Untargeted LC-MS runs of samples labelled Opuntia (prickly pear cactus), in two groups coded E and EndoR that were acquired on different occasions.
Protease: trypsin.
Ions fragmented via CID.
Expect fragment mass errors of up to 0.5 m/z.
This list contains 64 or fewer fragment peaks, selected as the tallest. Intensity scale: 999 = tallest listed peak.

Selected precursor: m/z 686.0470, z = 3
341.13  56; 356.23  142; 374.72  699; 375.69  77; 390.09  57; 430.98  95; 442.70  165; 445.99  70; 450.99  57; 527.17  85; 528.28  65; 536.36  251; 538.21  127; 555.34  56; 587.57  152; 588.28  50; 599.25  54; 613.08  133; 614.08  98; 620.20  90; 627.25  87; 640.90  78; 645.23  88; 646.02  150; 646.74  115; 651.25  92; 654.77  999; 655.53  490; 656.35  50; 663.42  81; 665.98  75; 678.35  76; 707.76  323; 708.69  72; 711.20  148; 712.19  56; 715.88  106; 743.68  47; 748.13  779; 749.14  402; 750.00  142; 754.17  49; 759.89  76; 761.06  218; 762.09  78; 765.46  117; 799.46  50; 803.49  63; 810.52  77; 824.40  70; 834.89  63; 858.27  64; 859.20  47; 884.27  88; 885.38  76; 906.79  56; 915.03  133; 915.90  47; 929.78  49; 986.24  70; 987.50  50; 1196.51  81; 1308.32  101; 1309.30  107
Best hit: NLLWVQSGSPLIPLSEFR [0.99]
Mods: none; Molecular formula: C96H150N24O26; Calculated mass: 2055.1153 Da; Share of listed intensity explained: 47%; Bonds covered: 10 of 17
Fragment ions: 341.13 b3, 374.72 y6²⁺, 450.99 y3, 527.17 b4, 536.36 y9²⁺, 538.21 y4, 651.25 y5, 654.77 b12²⁺, 715.88 y13²⁺, 748.13 y6, 749.14 y6+i, 754.17 b6, 759.89 b14²⁺, 765.46 y14²⁺, 803.49 b15²⁺, 858.27 y15²⁺, 915.03 y16²⁺